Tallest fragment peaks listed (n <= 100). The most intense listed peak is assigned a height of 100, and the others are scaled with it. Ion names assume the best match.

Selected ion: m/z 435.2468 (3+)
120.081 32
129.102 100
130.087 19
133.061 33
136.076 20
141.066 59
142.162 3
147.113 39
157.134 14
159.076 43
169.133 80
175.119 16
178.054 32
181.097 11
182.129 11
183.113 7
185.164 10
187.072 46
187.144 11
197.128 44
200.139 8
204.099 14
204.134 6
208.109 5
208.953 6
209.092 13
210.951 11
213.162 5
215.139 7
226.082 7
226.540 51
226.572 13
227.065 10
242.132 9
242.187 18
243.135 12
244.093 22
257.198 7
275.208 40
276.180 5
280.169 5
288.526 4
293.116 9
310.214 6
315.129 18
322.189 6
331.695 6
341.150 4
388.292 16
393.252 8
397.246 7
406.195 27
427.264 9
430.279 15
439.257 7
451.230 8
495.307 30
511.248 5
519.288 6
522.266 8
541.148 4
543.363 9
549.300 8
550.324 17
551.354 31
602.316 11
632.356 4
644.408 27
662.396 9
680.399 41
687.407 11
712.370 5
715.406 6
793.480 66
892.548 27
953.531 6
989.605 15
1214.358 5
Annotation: [(147.113, "y1"), (275.208, "y2"), (388.292, "y3"), (551.354, "y4"), (276.180, "y4++"), (680.399, "y5"), (793.480, "y6"), (397.246, "y6++"), (892.548, "y7"), (989.605, "y8"), (495.307, "y8++"), (187.072, "b2"), (315.129, "b3"), (511.248, "b5"), (129.102, "y1-H2O"), (130.087, "y1-NH3"), (257.198, "y2-H2O"), (662.396, "y5-H2O"), (331.695, "y5-H2O++"), (550.324, "y9-H2O++"), (159.076, "a2"), (310.214, "int(PVI)"), (406.195, "int(IEY)"), (439.257, "int(PVIE)"), (602.316, "int(PVIEY)"), (715.406, "int(PVIEYL)"), (136.076, "imm(Y)")]
Proposed sequence: ADQPVIEYLKK, high
Formula: C60H98N14O18
Theoretical neutral mass: 1302.7184 Da
Share of listed intensity explained: 47%
Bond coverage: 9 of 10
Neutral mass: 1302.719 Da
Stretches of unproven order: A1-D2

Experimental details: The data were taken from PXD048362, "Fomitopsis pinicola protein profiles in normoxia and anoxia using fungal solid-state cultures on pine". This one is from Fomitopsis pinicola. The enzyme used for digestion was trypsin. Instrument = Orbitrap Exploris 480.